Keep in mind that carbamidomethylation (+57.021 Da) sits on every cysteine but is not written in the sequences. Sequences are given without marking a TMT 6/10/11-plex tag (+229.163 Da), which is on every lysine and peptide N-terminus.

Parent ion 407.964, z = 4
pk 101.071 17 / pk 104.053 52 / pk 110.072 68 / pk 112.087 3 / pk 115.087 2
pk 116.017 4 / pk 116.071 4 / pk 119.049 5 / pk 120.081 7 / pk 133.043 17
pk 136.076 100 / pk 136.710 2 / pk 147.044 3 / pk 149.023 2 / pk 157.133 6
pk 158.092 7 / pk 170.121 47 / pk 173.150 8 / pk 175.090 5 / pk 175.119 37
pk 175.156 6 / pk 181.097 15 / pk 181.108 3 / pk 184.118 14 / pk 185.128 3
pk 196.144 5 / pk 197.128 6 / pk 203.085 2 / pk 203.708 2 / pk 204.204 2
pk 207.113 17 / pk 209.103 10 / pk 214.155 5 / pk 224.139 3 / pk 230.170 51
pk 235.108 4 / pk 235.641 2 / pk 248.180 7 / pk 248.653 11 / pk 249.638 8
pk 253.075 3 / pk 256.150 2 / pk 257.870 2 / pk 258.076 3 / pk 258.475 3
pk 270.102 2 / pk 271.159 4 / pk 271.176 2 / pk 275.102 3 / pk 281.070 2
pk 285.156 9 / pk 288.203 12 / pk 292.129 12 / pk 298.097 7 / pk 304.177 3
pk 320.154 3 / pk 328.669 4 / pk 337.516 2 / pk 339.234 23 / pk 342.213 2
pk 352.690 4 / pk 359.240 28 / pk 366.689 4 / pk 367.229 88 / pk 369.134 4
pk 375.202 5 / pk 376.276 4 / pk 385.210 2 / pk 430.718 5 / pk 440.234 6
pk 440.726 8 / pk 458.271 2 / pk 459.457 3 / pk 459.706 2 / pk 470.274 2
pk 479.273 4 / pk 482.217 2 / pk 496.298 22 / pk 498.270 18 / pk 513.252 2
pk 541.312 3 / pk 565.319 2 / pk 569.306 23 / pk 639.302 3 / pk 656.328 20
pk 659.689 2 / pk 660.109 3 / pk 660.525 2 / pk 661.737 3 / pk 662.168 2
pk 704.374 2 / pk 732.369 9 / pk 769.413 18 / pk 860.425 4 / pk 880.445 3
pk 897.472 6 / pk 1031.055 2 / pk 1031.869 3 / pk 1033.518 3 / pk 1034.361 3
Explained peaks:
  175.119 y1
  288.203 y2
  359.240 y3
  496.298 y4
  248.653 y4++
  656.328 y5
  328.669 y5++
  769.413 y6
  385.210 y6++
  897.472 y7
  367.229 b1
  184.118 b1++
  498.270 b2
  249.638 b2++
  569.306 b3
  285.156 b3++
  732.369 b4
  366.689 b4++
  860.425 b5
  430.718 b5++
  158.092 y1-NH3
  271.176 y2-NH3
  342.213 y3-NH3
  479.273 y4-NH3
  639.302 y5-NH3
  320.154 y5-NH3++
  880.445 y7-NH3
  440.726 y7-NH3++
  339.234 a1
  470.274 a2
  541.312 a3
  704.374 a4
  157.133 int. AL-CO
  175.090 int. MA-CO
  181.108 int. HA-CO
  185.128 int. AL
  203.085 int. MA
  207.113 int. AY-CO
  209.103 int. HA
  235.108 int. AY
  270.102 int. CH-CO
  292.129 int. YQ
  298.097 int. CH
  369.134 int. CHA
  482.217 int. LCHA
  101.071 immonium Q
  104.053 immonium M
  110.072 immonium H
  112.087 immonium R-NH3
  133.043 immonium C(cam)
  136.076 immonium Y
  230.170 whole tag
Candidates:
- HMAYQLCHALR (99%)
Modifications: only the fixed ones
Share of listed intensity explained: 79%
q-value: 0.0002
Protein: Dual specificity protein kinase CLK3 (Clk3, O35492)
Residues: 262-272
Measured neutral mass: 1627.827 Da
Residues whose order the peaks leave open: none

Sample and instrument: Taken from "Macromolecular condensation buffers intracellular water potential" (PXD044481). Organism: Mus musculus. Experimental condition: material: primary lung fibroblasts; tmt channels: control, hypoosmotic, hyperosmotic, low temperature, high temperature (duplicates) mixed in one run. The proteins had been digested by trypsin. Note that the data were acquired on Q Exactive with HCD fragmentation.